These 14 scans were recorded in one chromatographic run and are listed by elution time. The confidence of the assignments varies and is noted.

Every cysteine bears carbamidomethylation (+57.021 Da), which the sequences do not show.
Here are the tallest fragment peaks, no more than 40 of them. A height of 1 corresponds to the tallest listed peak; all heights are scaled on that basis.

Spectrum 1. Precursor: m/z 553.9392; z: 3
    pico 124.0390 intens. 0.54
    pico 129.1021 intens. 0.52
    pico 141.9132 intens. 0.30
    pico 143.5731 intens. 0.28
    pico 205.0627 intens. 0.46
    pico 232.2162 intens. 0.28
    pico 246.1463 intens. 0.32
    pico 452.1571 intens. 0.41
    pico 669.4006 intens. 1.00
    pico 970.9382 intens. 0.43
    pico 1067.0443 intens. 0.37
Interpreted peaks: 669.4006 y6, 205.0627 b2, 129.1021 y1-H2O
Top candidate: GM(+15.99)VAGDSKNDPPKEAK
Confidence in the match: 60%

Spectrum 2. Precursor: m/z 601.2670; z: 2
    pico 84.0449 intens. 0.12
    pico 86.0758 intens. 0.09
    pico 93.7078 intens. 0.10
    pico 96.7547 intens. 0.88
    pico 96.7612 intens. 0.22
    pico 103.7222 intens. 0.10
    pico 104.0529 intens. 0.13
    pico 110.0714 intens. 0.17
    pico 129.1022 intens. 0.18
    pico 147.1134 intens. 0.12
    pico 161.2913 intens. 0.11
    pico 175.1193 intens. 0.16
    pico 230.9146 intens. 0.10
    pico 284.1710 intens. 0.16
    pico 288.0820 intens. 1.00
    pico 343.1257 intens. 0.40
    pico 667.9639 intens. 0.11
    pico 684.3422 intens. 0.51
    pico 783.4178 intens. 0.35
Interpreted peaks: 147.1134 y1, 284.1710 y2, 684.3422 y7, 783.4178 y8, 288.0820 b3, 129.1022 y1-H2O, 104.0529 M immonium, 110.0714 H immonium
Top candidate: GDDMVNAGASHK
Confidence in the match: 90%
Bond coverage: 5 of 11 | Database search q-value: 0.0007

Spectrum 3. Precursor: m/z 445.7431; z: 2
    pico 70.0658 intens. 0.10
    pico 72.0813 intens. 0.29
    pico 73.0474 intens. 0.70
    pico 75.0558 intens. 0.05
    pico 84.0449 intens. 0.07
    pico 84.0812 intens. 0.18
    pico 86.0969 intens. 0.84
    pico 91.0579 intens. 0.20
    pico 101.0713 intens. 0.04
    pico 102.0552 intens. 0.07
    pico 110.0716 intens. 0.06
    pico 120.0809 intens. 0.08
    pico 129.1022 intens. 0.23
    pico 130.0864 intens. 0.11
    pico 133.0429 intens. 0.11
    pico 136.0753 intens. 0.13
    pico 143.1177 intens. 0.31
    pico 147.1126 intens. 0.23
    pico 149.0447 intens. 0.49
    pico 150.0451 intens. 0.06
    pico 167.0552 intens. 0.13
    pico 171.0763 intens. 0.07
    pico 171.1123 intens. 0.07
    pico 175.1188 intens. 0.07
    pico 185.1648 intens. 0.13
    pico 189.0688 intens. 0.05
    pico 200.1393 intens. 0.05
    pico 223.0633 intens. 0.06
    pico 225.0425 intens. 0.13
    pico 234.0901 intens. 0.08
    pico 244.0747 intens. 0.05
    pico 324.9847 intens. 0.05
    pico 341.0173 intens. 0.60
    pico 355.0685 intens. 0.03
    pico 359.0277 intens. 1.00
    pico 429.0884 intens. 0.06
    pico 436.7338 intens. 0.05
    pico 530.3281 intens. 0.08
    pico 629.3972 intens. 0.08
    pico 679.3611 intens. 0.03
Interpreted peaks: 147.1126 y1, 530.3281 y5, 629.3972 y6, 129.1022 y1-H2O, 130.0864 y1-NH3, 244.0747 b2-H2O, 133.0429 a1, 234.0901 a2, 436.7338 precursor-H2O++, 72.0813 V immonium, 84.0812 K-NH3 immonium
Top candidate: CTVVNAVK
Confidence in the match: 90%
Bond coverage: 3 of 7 | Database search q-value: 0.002

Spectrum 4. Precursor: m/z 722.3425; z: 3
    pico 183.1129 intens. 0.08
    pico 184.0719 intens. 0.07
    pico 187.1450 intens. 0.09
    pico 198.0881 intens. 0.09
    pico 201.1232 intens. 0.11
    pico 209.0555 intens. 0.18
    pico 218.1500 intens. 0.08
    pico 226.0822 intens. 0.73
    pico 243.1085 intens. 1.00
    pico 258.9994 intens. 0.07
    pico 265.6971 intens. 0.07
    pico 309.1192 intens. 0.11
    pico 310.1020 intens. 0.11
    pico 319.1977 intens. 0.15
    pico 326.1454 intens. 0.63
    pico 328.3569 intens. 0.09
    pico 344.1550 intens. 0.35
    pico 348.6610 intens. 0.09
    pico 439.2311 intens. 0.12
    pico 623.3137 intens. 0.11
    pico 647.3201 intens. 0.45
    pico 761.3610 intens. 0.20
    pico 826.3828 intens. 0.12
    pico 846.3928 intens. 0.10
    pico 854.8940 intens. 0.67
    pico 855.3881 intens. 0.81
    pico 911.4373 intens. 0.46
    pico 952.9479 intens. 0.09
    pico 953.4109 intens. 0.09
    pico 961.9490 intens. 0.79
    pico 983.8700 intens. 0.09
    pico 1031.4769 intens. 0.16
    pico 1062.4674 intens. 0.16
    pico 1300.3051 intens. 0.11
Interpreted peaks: 218.1500 y2, 319.1977 y3, 647.3201 y6, 761.3610 y7, 826.3828 y14++, 854.8940 y15++, 911.4373 y16++, 243.1085 b2, 344.1550 b3, 201.1232 y2-NH3, 952.9479 y17-H2O++, 226.0822 b2-NH3, 326.1454 b3-H2O, 439.2311 b4-H2O, 855.3881 y15++ isotope
Top candidate: NQTIGPDRVEYMNPCATAK
Confidence in the match: 90%
Bond coverage: 8 of 18 | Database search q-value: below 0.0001

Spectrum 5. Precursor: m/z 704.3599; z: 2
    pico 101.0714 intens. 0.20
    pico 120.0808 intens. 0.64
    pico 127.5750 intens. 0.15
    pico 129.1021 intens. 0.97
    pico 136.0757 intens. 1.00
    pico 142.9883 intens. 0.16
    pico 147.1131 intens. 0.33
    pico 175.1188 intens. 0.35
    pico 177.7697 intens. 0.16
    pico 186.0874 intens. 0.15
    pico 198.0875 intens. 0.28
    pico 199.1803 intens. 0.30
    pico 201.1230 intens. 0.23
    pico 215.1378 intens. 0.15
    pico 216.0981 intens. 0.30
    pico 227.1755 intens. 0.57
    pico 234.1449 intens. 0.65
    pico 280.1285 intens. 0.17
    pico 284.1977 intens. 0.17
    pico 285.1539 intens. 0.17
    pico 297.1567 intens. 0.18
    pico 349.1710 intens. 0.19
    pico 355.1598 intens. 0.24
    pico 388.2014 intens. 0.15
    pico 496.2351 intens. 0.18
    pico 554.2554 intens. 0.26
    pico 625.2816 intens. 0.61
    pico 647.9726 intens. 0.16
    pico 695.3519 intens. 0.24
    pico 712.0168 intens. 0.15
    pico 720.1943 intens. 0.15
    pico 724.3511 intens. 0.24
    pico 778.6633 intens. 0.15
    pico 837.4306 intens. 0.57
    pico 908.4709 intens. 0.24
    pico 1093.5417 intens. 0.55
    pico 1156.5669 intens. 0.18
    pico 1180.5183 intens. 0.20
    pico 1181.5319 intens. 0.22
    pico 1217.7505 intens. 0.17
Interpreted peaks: 147.1131 y1, 234.1449 y2, 349.1710 y3, 496.2351 y4, 625.2816 y5, 724.3511 y6, 837.4306 y7, 908.4709 y8, 1093.5417 y10, 216.0981 b2, 129.1021 y1-H2O, 198.0875 b2-H2O, 297.1567 b3-H2O, 355.1598 b4-NH3, 554.2554 b6-NH3, 1156.5669 b11-H2O, 101.0714 a1, 695.3519 precursor-H2O++, 186.0874 int. GQ, 284.1977 int. AIV, 285.1539 int. VGQ, 120.0808 F immonium
Top candidate: QSVGQAIVEFDSK
Confidence in the match: 99%
Bond coverage: 10 of 12 | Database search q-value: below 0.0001

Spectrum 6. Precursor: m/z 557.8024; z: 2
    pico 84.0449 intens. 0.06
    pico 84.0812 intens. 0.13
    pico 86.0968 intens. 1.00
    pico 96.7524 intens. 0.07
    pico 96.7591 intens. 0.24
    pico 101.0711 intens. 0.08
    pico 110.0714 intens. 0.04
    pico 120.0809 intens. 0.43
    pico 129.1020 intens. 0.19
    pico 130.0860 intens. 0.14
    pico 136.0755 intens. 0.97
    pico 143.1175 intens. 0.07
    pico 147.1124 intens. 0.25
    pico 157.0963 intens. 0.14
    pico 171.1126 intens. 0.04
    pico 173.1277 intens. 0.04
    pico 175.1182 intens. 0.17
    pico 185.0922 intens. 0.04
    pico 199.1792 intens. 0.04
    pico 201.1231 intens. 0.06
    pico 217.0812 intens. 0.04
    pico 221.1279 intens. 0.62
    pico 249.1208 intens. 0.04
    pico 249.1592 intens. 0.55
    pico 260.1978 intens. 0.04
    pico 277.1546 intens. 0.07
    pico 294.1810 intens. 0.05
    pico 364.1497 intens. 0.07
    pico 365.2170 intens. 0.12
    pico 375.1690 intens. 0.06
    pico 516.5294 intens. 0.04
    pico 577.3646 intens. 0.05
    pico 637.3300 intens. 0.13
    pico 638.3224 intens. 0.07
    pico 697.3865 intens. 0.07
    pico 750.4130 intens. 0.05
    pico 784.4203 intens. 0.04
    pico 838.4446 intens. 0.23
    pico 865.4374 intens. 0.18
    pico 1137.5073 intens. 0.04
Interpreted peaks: 147.1124 y1, 294.1810 y2, 365.2170 y3, 577.3646 y5, 838.4446 y7, 277.1546 b2, 129.1020 y1-H2O, 130.0860 y1-NH3, 249.1592 a2, 143.1175 int. VA-CO, 171.1126 int. VA, 375.1690 int. LTC, 84.0812 K-NH3 immonium, 86.0968 L/I immonium, 120.0809 F immonium, 136.0755 Y immonium
Top candidate: YLTCLVAFK
Confidence in the match: 99%
Bond coverage: 5 of 8 | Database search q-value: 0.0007
Likely interfering peptide: TFDLGIEYR (2+), giving 175.1182 y1, 249.1208 b2, 364.1497 b3, 637.3300 y5, 750.4130 y6, 865.4374 y7

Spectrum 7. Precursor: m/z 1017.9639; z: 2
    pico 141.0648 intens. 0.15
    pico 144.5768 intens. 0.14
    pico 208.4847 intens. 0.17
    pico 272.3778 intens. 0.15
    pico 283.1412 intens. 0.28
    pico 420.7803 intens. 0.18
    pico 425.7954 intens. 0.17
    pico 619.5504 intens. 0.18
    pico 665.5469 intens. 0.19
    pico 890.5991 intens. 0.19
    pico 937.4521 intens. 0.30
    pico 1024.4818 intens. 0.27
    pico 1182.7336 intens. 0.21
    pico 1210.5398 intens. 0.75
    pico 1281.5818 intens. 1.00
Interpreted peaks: 937.4521 y8, 1024.4818 y9, 1210.5398 y11, 1281.5818 y12, 283.1412 a2
Top candidate: YFSEGAVAADSPYCSVVGR
Confidence in the match: 60%

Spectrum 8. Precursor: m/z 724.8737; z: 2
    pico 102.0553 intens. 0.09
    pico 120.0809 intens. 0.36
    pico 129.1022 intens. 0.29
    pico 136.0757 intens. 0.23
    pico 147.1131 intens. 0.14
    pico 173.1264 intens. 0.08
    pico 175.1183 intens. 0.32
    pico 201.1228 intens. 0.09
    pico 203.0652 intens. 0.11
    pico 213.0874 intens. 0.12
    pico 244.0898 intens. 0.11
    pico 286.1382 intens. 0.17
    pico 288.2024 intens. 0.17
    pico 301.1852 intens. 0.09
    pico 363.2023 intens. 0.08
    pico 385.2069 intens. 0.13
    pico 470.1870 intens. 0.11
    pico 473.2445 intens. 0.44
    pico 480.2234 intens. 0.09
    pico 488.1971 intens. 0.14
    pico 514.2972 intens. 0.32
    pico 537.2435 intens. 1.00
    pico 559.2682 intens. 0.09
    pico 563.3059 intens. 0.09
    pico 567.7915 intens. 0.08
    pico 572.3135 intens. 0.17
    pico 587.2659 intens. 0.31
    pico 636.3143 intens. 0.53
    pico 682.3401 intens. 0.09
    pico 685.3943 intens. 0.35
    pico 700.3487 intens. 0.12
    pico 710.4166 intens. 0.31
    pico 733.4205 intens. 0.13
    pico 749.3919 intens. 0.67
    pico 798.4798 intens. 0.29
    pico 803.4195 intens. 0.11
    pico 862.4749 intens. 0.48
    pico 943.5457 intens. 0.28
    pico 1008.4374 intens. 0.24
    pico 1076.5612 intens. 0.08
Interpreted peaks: 175.1183 y1, 480.2234 y4, 537.2435 y5, 636.3143 y6, 749.3919 y7, 862.4749 y8, 203.0652 b2, 488.1971 b5, 587.2659 b6, 700.3487 b7, 473.2445 y5-CH4SO, 572.3135 y6-CH4SO, 685.3943 y7-CH4SO, 798.4798 y8-CH4SO, 470.1870 b5-H2O, 682.3401 b7-H2O, 559.2682 a6, 286.1382 int. DIG, 385.2069 int. IGDV
Top candidate: SDIGDVILVGGM(+15.99)TR
Confidence in the match: 99%
Bond coverage: 8 of 13 | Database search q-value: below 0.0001

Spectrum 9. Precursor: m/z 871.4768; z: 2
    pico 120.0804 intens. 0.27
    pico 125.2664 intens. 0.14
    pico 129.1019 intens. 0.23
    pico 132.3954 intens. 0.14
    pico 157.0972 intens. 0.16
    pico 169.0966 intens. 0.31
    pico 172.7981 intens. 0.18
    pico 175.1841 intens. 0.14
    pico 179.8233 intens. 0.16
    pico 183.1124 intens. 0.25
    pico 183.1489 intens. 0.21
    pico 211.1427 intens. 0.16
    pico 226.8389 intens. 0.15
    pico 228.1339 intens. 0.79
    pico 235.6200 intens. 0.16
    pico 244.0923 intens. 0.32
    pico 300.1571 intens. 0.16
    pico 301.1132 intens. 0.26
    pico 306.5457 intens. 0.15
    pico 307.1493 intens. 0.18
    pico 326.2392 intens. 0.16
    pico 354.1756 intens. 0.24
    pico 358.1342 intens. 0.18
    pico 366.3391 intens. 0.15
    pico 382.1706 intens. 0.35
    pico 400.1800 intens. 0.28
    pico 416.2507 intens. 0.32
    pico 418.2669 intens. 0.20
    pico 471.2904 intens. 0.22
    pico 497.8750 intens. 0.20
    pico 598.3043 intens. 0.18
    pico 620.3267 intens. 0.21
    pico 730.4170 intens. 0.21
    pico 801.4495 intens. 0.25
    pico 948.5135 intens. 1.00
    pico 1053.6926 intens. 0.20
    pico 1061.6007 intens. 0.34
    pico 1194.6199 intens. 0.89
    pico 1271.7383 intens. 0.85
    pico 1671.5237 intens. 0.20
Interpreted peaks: 416.2507 y4, 730.4170 y7, 801.4495 y8, 948.5135 y9, 1061.6007 y10, 1271.7383 y12, 228.1339 b2, 129.1019 y1-H2O, 358.1342 int. NEN, 400.1800 int. SNPT, 120.0804 F immonium
Top candidate: INENPIIFALSNPTAK
Confidence in the match: 90%
Bond coverage: 7 of 15 | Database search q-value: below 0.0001

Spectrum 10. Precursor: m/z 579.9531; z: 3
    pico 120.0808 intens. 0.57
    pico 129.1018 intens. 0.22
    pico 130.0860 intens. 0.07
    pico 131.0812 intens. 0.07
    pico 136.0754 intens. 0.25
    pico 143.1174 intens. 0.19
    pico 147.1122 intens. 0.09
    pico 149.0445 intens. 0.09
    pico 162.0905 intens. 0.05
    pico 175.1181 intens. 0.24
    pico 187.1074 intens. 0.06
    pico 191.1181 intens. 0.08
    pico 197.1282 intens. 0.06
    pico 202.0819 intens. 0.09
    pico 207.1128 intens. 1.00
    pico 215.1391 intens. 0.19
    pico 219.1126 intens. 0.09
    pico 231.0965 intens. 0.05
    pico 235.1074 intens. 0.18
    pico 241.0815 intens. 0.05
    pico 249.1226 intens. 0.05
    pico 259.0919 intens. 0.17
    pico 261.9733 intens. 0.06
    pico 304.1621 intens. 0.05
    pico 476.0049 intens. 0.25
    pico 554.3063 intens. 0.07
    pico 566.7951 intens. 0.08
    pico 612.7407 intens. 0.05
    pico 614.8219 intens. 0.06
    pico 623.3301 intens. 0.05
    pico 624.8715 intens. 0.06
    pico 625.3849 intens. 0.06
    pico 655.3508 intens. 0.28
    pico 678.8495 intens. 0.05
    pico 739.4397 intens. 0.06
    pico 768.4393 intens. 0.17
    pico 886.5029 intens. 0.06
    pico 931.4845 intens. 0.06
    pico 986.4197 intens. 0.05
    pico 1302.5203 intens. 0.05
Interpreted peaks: 175.1181 y1, 304.1621 y2, 554.3063 y4, 655.3508 y5, 768.4393 y6, 931.4845 y7, 566.7951 y9++, 623.3301 y10++, 235.1074 b2, 614.8219 y10-NH3++, 678.8495 y11-H2O++, 207.1128 a2, 197.1282 int. IT-H2O, 202.0819 int. SN, 215.1391 int. IT, 231.0965 int. EE-CO, 241.0815 int. EE-H2O, 259.0919 int. EE, 120.0808 F immonium, 136.0754 Y immonium
Top candidate: SFEEISNYITHIER
Confidence in the match: 99%
Bond coverage: 9 of 13 | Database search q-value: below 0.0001

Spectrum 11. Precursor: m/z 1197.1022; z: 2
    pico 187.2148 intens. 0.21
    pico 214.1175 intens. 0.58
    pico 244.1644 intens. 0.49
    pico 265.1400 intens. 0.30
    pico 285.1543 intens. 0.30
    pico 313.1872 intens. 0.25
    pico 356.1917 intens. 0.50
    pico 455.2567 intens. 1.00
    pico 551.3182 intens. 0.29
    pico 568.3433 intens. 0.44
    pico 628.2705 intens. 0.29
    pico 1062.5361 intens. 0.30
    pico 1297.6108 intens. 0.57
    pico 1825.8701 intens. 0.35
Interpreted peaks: 244.1644 y2, 1297.6108 y12, 1825.8701 y17, 214.1175 b2, 313.1872 b3, 455.2567 b5, 568.3433 b6, 551.3182 b6-NH3, 285.1543 int. NVA, 356.1917 int. NVAA
Top candidate: VNVAAIVNDTVGTLM(+15.99)ASAYENPK
Confidence in the match: 90%
Bond coverage: 6 of 22 | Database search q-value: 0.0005

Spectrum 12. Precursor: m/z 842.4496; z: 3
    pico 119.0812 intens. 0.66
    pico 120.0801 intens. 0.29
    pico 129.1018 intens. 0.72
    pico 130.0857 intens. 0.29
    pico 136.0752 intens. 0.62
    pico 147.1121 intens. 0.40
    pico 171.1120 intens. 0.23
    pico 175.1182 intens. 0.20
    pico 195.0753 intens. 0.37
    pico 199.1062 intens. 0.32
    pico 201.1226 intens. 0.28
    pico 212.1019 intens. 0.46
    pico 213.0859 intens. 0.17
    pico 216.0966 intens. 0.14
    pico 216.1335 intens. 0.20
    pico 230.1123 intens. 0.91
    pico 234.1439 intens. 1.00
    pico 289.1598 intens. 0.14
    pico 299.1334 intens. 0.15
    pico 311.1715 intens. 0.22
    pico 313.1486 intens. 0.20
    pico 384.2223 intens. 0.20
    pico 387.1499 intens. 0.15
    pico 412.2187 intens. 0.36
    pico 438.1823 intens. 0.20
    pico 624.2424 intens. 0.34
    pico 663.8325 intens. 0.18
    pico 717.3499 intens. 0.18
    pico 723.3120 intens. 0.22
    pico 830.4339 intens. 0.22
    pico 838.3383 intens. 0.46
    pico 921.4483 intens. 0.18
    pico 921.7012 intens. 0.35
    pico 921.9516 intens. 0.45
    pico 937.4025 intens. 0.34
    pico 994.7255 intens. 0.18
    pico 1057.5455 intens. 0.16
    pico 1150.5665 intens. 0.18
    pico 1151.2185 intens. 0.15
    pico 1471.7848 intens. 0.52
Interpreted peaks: 175.1182 y1, 717.3499 y6, 830.4339 y7, 1471.7848 y13, 199.1062 b2, 313.1486 b3, 412.2187 b4, 171.1120 a2, 384.2223 a4, 311.1715 int. PNV, 120.0801 F immonium
Top candidate: TPNVVEATNKPGLFNLLEDIQGR
Confidence in the match: 90%
Bond coverage: 7 of 22 | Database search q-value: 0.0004

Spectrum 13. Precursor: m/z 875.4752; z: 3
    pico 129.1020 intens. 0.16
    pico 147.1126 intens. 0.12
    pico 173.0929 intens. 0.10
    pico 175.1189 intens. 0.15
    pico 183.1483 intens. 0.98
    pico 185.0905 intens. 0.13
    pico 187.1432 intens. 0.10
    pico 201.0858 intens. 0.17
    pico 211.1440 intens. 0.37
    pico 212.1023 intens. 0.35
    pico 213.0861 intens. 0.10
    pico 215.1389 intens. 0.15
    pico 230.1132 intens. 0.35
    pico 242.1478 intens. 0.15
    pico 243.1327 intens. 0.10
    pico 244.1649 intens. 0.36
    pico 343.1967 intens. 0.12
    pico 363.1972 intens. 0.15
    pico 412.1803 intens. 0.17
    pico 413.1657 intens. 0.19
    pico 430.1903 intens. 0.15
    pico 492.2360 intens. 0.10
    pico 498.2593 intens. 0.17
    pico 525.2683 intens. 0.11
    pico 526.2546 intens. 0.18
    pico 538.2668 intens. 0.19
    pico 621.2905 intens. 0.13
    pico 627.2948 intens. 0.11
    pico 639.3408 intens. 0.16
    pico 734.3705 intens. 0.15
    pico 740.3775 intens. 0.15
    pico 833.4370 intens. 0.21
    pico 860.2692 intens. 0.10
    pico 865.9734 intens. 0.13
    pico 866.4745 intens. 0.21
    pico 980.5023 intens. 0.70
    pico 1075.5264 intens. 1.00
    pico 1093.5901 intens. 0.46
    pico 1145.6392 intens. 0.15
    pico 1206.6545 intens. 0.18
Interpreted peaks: 147.1126 y1, 1075.5264 y9, 538.2668 y9++, 211.1440 b2, 498.2593 b5, 627.2948 b6, 740.3775 b7, 129.1020 y1-H2O, 183.1483 a2, 343.1967 int. IQT
Top candidate: PLTADEIIQTLQLIPHQQGSFFK
Confidence in the match: 90%
Bond coverage: 6 of 22 | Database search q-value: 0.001

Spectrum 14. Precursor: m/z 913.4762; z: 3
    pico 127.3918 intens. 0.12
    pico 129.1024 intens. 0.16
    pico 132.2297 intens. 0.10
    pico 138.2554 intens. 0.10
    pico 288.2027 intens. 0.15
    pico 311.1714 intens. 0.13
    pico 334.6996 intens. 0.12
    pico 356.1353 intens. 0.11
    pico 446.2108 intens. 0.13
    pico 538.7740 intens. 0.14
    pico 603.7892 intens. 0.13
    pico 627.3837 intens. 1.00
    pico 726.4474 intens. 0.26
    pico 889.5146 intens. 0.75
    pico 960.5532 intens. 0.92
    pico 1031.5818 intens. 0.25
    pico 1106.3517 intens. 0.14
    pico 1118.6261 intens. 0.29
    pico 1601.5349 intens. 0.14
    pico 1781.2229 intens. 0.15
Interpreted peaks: 288.2027 y2, 627.3837 y5, 726.4474 y6, 889.5146 y7, 960.5532 y8, 1031.5818 y9, 1118.6261 y10
Top candidate: ETPFSNSFEAGVLGALSAAYVPLELR
Confidence in the match: 90%
Bond coverage: 7 of 25 | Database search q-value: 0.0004

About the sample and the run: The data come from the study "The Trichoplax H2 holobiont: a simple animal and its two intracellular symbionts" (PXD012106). The specimen is from Trichoplax sp. H2. Recorded for this sample: material: whole animals. The digest was prepared with trypsin. Tandem mass spectra were obtained on Q Exactive by means of HCD fragmentation.